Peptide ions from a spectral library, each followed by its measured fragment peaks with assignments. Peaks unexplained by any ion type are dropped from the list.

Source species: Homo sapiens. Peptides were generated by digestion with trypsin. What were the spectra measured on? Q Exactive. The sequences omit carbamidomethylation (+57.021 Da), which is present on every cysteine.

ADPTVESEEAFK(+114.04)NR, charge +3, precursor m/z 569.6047
• 102.055,690 "Imm-E"
• 120.081,752 "Imm-F"
• 159.076,443 "a2"
• 175.119,368 "y1"
• 187.071,502 "b2"
• 289.161,656 "y2"
• 531.298,775 "y3"
• 678.369,999 "y4"
• 732.381,282 "y5-NH3"
• 749.401,635 "y5"
• 760.873,240 "y12^2"
• 878.451,419 "y6"
• 1094.506,342 "y8"
• 1223.559,283 "y9"
Probability: 0.99

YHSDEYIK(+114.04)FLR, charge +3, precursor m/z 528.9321
• 110.072,164 "Imm-H"
• 120.081,999 "Imm-F"
• 136.076,618 "Imm-Y"
• 175.119,127 "y1"
• 301.130,231 "b2"
• 435.269,208 "y3"
• 503.193,145 "b4"
• 677.409,717 "y4"
• 795.291,160 "b6"
Probability: 0.99